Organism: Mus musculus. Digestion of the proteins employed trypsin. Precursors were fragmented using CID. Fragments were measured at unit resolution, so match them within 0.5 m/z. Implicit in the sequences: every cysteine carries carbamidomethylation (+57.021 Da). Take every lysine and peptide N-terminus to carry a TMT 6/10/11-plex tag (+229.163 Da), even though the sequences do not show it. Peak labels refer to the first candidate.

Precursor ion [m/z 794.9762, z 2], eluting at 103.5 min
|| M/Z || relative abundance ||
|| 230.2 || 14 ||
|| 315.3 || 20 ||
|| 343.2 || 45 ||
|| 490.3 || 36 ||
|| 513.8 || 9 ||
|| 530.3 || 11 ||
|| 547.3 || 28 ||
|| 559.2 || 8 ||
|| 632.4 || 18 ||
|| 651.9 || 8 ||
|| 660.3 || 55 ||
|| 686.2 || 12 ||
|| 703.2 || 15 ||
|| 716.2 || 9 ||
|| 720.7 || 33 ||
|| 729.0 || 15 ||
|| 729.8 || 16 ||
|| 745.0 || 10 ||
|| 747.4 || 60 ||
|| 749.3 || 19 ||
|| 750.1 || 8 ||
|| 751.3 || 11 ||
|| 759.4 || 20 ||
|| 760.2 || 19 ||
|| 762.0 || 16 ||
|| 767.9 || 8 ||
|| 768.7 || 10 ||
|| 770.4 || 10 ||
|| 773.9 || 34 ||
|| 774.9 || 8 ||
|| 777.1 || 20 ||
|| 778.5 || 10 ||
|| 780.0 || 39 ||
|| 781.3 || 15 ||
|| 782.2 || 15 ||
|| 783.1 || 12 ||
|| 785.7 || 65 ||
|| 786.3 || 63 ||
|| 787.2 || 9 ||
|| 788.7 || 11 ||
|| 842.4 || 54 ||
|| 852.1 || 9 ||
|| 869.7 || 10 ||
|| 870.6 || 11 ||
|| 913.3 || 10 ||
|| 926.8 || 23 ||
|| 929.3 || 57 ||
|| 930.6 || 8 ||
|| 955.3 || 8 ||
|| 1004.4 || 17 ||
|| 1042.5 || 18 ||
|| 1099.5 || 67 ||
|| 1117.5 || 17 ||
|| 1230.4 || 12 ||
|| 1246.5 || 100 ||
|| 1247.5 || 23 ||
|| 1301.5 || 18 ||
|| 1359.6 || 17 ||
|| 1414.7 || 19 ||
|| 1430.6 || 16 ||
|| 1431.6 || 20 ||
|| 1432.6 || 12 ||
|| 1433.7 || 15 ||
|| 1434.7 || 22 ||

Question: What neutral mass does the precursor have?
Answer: 1587.938 Da, which is the difference m/z − 1.00728 multiplied by 2.

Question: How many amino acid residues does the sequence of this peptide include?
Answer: It contains 12 residues.

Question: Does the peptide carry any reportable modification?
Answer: No, nothing to report.

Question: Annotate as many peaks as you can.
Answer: a1+ (315.3) | b1+ (343.2) | b2+ (490.3) | b3+ (547.3) | a4+ (632.4) | b4+ (660.3) | b5+ (747.4) | p-H2O++ (785.7) | y7+ (842.4) | y8+ (929.3) | b7+ (1004.4) | y9+ (1042.5) | y10+ (1099.5) | b8+ (1117.5) | y11+ (1246.5) | y11+ iso1 (1247.5) | b10+ (1301.5) | b11+ (1414.7)

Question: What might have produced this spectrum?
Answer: LFGLSPCLLALR (99%)